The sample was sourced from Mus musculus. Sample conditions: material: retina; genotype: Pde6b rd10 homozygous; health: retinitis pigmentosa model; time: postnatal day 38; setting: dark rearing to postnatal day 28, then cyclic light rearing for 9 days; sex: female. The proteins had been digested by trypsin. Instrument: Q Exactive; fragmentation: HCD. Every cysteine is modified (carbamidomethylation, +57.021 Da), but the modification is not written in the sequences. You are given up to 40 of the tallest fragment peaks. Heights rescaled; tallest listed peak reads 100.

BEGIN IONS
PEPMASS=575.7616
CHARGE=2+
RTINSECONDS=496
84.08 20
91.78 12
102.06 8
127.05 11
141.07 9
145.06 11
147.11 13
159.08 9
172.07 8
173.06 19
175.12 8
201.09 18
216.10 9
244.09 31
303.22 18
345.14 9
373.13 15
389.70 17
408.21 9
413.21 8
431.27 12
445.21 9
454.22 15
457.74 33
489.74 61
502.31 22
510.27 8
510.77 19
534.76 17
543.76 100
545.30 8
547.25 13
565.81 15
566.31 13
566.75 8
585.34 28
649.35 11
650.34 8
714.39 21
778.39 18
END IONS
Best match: GDAEEM(ox)AQRK (99%)
Theoretical neutral mass: 1149.5084 Da | Mass error: +0.2 ppm | Cleavages seen: 9 of 9 | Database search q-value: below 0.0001 | Protein: Band 4.1-like protein 2 (Epb41l2, O70318) | Protein positions: 126-135 | Taxon: Mus musculus | Observed mass: 1149.509 Da | Stretches of unproven order: none
Fragment ions:
543.76  prec-CH4SO++
489.74  y8++
457.74  y8-CH4SO++
244.09  b3
585.34  y5-CH4SO
502.31  y4
714.39  y6-CH4SO
84.08  imm(K-NH3)
173.06  b2
201.09  int(AE)
778.39  y6
303.22  y2
389.70  y6++
454.22  y7++
373.13  b4
547.25  y9++
147.11  y1
431.27  y3
649.35  y5
145.06  a2
345.14  a4
216.10  a3
445.21  y7-H2O++
102.06  imm(E)
566.75  prec-H2O++